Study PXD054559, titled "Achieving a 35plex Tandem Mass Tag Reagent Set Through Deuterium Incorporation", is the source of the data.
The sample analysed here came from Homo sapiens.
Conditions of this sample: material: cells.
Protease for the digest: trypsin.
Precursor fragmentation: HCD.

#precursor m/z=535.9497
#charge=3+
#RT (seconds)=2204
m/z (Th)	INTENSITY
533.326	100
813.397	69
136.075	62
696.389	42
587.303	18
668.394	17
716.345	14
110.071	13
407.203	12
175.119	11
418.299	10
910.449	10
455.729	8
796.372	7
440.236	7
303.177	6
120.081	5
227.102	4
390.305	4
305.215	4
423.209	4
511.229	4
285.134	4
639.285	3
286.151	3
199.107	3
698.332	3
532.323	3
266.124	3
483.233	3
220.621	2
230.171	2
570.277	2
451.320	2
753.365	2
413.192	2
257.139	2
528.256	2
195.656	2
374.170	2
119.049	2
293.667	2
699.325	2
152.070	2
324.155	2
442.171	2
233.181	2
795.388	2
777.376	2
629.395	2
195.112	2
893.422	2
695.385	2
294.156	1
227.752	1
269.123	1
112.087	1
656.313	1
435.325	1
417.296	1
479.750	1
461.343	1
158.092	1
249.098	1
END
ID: (+304.21)-IDYPPEFHQR, 0.99
Molecular formula: C68[13C]7H109N17[15N]2O20
Monoisotopic mass: 1604.8272 Da
Matched intensity: 93%
Cleavages seen: 9 of 9
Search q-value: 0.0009
Organism: Homo sapiens
What each peak is: 175.119 (y1); 303.177 (y2); 440.236 (y3); 220.621 (y3++); 587.303 (y4); 294.156 (y4++); 716.345 (y5); 813.397 (y6); 407.203 (y6++); 910.449 (y7); 455.729 (y7++); 418.299 (b1); 533.326 (b2); 696.389 (b3); 158.092 (y1-NH3); 286.151 (y2-NH3); 423.209 (y3-NH3); 570.277 (y4-NH3); 698.332 (y5-H2O); 699.325 (y5-NH3); 795.388 (y6-H2O); 796.372 (y6-NH3); 893.422 (y7-NH3); 528.256 (y8-H2O++); 390.305 (a1); 668.394 (a3); 195.112 (internal-PP); 199.107 (internal-PE-CO); 227.102 (internal-PE); 257.139 (internal-FH-CO); 266.124 (internal-HQ); 285.134 (internal-FH); 324.155 (internal-PPE); 374.170 (internal-PEF); 413.192 (internal-FHQ); 511.229 (internal-PEFH); 639.285 (internal-PEFHQ); 110.071 (H immonium); 112.087 (R-NH3 immonium); 120.081 (F immonium); 136.075 (Y immonium); 305.215 (cleaved tag)